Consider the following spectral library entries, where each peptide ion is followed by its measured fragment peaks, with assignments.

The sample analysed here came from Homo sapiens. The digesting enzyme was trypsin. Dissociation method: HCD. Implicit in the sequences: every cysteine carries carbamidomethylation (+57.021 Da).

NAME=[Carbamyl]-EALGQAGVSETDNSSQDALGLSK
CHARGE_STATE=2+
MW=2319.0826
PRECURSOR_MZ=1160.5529
126.055 13
138.055 26
168.065 16
173.055 19 <b1+>
204.087 32
234.145 56 <y2+>
244.093 92 <b2+>
299.171 23 <internal LGQ>
329.182 17 <a3+>
347.229 14 <y3+>
357.177 85 <b3+>
366.139 12
370.207 25 <internal ALGQ>
404.251 90 <y4+>
414.198 39 <b4+>
517.335 21 <y5+>
542.256 28 <b5+>
588.374 18 <y6+>
597.335 15
613.294 77 <b6+>
664.341 15
670.317 38 <b7+>
703.398 12 <y7+>
769.384 15 <b8+>
880.474 14
890.422 13
918.482 13 <y9+>
945.957 13
973.959 13 <y20-NH3++>
982.460 14 <y20++>
1074.525 19 <y22++>
1119.569 18 <y11+>
1234.586 16 <y12+>
1335.634 34 <y13+>
1464.690 21 <y14+>
1465.669 14
1551.712 100 <y15+>
1650.767 17 <y16+>
1707.806 59 <y17+>
1778.846 27 <y18+>
Reliability: near certain, 99%

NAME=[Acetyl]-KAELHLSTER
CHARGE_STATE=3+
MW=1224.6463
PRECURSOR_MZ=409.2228
110.072 49 <immonium H>
126.091 64
129.102 33
136.076 7
143.118 8 <a1+>
147.113 6
173.092 7 <internal AE-CO>
175.119 23 <y1+>
201.087 12 <internal AE>
204.134 6
214.155 23 <a2+>
223.156 7 <internal LH-CO>
242.150 14 <b2+>
251.150 14 <internal LH>
297.174 24
311.171 17 <b5++>
317.219 5
362.182 7 <internal ELH-H2O>
371.193 20 <b3+>
371.696 47 <y6++>
380.193 8 <internal ELH>
403.218 5 <prec-H2O+++>
405.208 14 <y3+>
423.236 6
428.238 21 <y7++>
451.229 11 <internal AELH>
483.754 17 <y8-H2O++>
484.270 11
492.241 100 <y4+>
492.760 13 <y8++>
519.276 5 <y9-H2O++>
528.278 57 <y9++>
564.318 5
587.316 6 <y5-H2O+>
593.337 6 <a5+>
605.325 90 <y5+>
621.336 16 <b5+>
662.351 6
742.385 26 <y6+>
855.472 7 <y7+>
Reliability: near certain, 99%

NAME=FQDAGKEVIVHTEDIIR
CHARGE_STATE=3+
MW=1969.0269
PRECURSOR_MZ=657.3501
120.080 77 <immonium F>
129.102 54
147.112 11
165.101 64
175.118 36 <y1+>
186.123 21 <internal GK>
201.122 12 <internal EV-CO>
229.117 10 <internal EV>
244.092 17 <internal QD>
259.107 20 <b2-NH3+>
276.133 39 <b2+>
300.154 17
386.201 10 <internal AGKE>
391.159 24 <b3+>
401.285 35 <y3+>
433.227 23 <y7-H2O++>
442.233 40 <y7++>
501.228 20
516.311 16 <y4+>
600.296 18
602.318 15
645.353 30 <y5+>
659.343 11
662.362 10 <y11++>
726.413 10 <y12++>
746.400 86 <y6+>
754.920 11 <y13++>
772.429 13
790.442 15 <y14++>
847.952 21 <y15++>
865.447 13 <y7-H2O+>
875.420 11 <b8+>
883.458 100 <y7+>
901.469 23
964.517 10 <y8-H2O+>
982.526 70 <y8+>
1095.611 44 <y9+>
1129.575 13
1194.676 22 <y10+>
1323.719 26 <y11+>
Reliability: near certain, 99%